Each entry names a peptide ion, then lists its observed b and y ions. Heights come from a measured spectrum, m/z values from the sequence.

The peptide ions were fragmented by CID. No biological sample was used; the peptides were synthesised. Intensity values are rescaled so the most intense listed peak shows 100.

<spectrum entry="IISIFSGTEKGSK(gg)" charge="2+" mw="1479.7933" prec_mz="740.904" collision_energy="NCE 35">
<mzs>1254.6324 1220.6521 1167.6005 1133.6201 1076.5986 1054.5164 948.5037 907.4479 820.4159 819.4611 763.3945 718.4134 684.3619 662.3468 661.3920 627.8199 610.8297 584.3038 574.3599 567.3137 538.8030 533.3042 527.7618 454.2276 427.2915 410.7116 405.2092 382.2009 348.1878 314.2074 261.1557 227.1754</mzs>
<intensities>45 4 11 1 1 93 13 85 60 4 14 17 22 15 6 100 6 10 8 3 2 29 26 3 6 1 2 4 6 12 6 6</intensities>
<ann>"y11" "b12" "y10" "b11" "b10" "y9" "b9" "y8" "y7" "b8" "y6" "b7" "y12 2+" "y5" "b6" "y11 2+" "b12 2+" "y10 2+" "b5" "b11 2+" "b10 2+" "y4" "y9 2+" "y8 2+" "b4" "y7 2+" "y3" "y6 2+" "y2" "b3" "y1" "b2"</ann>
</spectrum>

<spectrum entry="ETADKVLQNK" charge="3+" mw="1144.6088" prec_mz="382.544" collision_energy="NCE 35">
<mzs>508.7904 502.2984 500.2589 458.2665 443.2375 422.7480 389.2143 365.2345 301.1870 261.1557 251.6528 195.1108 147.1128</mzs>
<intensities>10 100 37 53 14 25 75 29 6 6 29 4 8</intensities>
<ann>"y9 2+" "y4" "b9 2+" "y8 2+" "b8 2+" "y7 2+" "y3" "y6 2+" "y5 2+" "y2" "y4 2+" "y3 2+" "y1"</ann>
</spectrum>

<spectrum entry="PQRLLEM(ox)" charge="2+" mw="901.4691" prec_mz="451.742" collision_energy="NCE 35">
<mzs>805.4236 737.4304 677.3651 608.3879 521.2640 495.3038 408.1799 403.2155 382.2197 369.2189 339.1862 304.6976 295.0958 226.1186 166.0532</mzs>
<intensities>23 100 41 85 10 20 16 2 22 56 3 9 21 14 45</intensities>
<ann>"y6" "b6" "y5" "b5" "y4" "b4" "y3" "y6 2+" "b3" "b6 2+" "y5 2+" "b5 2+" "y2" "b2" "y1"</ann>
</spectrum>

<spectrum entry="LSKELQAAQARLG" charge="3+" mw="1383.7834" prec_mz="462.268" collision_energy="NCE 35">
<mzs>841.4778 770.4407 699.4036 686.3944 655.3830 636.3569 615.3573 598.8409 592.8409 571.3450 544.3202 528.7935 520.7904 485.2718 421.2425 416.2616 407.7301 385.7240 350.2054 345.2245 343.7008 329.2183 308.1823 286.1761 272.6637 208.6344 201.1234 189.1234 173.1159</mzs>
<intensities>5 11 16 24 7 35 24 16 26 7 100 3 7 22 49 62 23 25 22 11 10 6 15 2 9 1 5 3 7</intensities>
<ann>"b8" "b7" "b6" "y7" "b12 2+" "y12 2+" "y6" "b11 2+" "y11 2+" "b5" "y5" "y10 2+" "b10 2+" "b9 2+" "b8 2+" "y4" "y8 2+" "b7 2+" "b6 2+" "y3" "y7 2+" "b3" "y6 2+" "b5 2+" "y5 2+" "y4 2+" "b2" "y2" "y3 2+"</ann>
</spectrum>

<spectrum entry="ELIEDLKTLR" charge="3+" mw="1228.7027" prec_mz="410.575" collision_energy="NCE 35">
<mzs>494.2953 485.2606 437.7533 389.2507 373.2320 315.7185 259.1765 243.1339</mzs>
<intensities>22 3 100 5 28 7 1 2</intensities>
<ann>"y8 2+" "b4" "y7 2+" "y3" "y6 2+" "y5 2+" "y4 2+" "b2"</ann>
</spectrum>

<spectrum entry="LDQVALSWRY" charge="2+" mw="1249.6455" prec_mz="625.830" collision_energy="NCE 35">
<mzs>1069.5789 1022.5418 913.4778 894.4832 795.4148 727.3985 724.3777 640.3665 611.2936 569.2880 535.2931 527.2824 524.2616 511.7745 456.2453 447.7452 398.2110 362.6925 357.1768 338.1823 229.1183 182.0812</mzs>
<intensities>15 4 6 18 75 16 54 25 92 3 100 42 43 14 23 30 1 4 23 19 4 3</intensities>
<ann>"b9" "y8" "b8" "y7" "y6" "b7" "y5" "b6" "y4" "y9 2+" "b9 2+" "b5" "y3" "y8 2+" "b4" "y7 2+" "y6 2+" "y5 2+" "b3" "y2" "b2" "y1"</ann>
</spectrum>

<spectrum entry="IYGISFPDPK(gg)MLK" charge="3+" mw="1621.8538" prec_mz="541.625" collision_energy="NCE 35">
<mzs>1176.6082 942.5077 893.4404 845.4550 755.3922 730.4280 682.3394 681.3607 673.8605 645.3497 616.8192 588.8077 545.2917 534.2922 471.7575 447.2602 391.2374 365.7177 334.1761 277.1547</mzs>
<intensities>1 18 4 3 30 14 3 8 100 4 5 15 1 1 46 4 2 26 4 15</intensities>
<ann>"y9" "y7" "b8" "y6" "y12 2+" "y5" "b11 2+" "b6" "y11 2+" "y10 2+" "b10 2+" "y9 2+" "y8 2+" "b5" "y7 2+" "b4" "y3" "y5 2+" "b3" "b2"</ann>
</spectrum>

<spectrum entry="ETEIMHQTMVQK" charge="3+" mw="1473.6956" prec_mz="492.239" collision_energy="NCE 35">
<mzs>734.3865 673.3338 664.8023 622.8099 606.3279 558.2886 551.2388 505.2803 501.7466 485.7186 473.2242 436.2263 435.1947 374.2398</mzs>
<intensities>2 1 1 9 2 29 1 2 100 18 7 13 1 5</intensities>
<ann>"y6" "y11 2+" "b11 2+" "y10 2+" "y5" "y9 2+" "b9 2+" "y4" "y8 2+" "b8 2+" "b4" "y7 2+" "b7 2+" "y3"</ann>
</spectrum>

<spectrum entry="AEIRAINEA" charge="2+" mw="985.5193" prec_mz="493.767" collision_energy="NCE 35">
<mzs>897.4789 786.4468 768.4363 673.3628 654.3933 541.3093 517.2617 470.2722 458.2484 449.2431 446.2245 393.7271 384.7218 333.1405 314.1711 219.0975 201.0870</mzs>
<intensities>3 19 25 9 56 6 5 12 4 100 3 2 4 30 3 6 20</intensities>
<ann>"b8" "y7" "b7" "y6" "b6" "b5" "y5" "b4" "y8 2+" "b8 2+" "y4" "y7 2+" "b7 2+" "y3" "b3" "y2" "b2"</ann>
</spectrum>

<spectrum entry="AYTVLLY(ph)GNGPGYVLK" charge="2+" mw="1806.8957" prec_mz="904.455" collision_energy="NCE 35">
<mzs>1661.7975 1548.7134 1472.7549 1449.6450 1373.6865 1286.5817 1260.6024 1229.5602 1147.5183 1132.5074 1075.4860 961.4431 868.9366 847.4672 787.4049 736.8811 733.4243 687.3469 676.4028 661.3920 630.8049 579.3501 574.2628 548.3079 522.3286 435.2238 359.2653 336.1554 260.1969</mzs>
<intensities>14 20 3 13 42 5 65 2 100 32 23 13 6 25 13 10 50 11 48 22 3 3 2 19 5 5 13 4 2</intensities>
<ann>"b15" "b14" "y13" "b13" "y12" "b12" "y11" "b11" "y10" "b10" "b9" "b8" "y15 2+" "y8" "y14 2+" "y13 2+" "y7" "y12 2+" "y6" "b6" "y11 2+" "y5" "y10 2+" "b5" "y4" "b4" "y3" "b3" "y2"</ann>
</spectrum>